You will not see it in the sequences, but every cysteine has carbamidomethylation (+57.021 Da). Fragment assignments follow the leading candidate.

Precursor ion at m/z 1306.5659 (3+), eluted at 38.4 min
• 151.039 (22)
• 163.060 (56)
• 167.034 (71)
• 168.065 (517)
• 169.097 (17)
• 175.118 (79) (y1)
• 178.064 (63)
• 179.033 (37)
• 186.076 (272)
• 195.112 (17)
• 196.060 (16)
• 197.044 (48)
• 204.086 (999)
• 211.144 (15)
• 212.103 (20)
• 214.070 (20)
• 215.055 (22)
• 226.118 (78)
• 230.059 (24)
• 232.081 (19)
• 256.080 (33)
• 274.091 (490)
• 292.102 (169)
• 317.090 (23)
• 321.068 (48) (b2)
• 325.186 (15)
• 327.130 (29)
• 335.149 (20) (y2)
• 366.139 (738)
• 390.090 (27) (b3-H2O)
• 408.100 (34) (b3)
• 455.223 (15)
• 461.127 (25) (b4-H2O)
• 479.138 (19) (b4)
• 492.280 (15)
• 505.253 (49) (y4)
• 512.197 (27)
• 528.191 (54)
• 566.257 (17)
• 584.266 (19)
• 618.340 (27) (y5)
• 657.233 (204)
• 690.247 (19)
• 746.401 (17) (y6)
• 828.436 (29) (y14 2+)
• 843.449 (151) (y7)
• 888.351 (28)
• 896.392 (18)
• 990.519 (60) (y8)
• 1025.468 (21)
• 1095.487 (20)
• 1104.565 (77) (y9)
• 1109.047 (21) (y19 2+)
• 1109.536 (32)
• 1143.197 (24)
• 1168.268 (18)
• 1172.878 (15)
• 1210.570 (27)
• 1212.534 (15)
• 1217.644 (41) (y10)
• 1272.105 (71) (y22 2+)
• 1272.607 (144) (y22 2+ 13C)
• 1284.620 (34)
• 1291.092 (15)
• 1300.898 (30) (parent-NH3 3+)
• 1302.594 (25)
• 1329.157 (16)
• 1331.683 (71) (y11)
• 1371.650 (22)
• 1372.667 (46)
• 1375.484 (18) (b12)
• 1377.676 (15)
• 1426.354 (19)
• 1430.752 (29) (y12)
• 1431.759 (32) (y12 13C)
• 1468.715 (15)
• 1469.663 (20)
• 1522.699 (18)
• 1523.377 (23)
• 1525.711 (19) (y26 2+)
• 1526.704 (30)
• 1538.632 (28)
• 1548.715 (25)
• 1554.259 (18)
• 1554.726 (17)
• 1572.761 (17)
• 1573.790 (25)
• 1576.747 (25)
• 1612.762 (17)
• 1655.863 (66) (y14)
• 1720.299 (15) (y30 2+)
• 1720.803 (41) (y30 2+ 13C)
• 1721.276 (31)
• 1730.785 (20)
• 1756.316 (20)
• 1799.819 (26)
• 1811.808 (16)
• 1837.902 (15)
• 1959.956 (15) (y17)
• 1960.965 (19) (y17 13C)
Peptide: CCSAGCATFCSLPNDKEGSCPQVNINFPQLGLCR (0.99)
Chemical formula: C160H253N49O54S6
Mass error: -3.1 ppm
Matched intensity: 21%
Bonds covered: 19 of 33
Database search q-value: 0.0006
Neutral mass: 3916.676 Da

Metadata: Proteins were cut into peptides with trypsin. The experiment used HCD for fragmentation.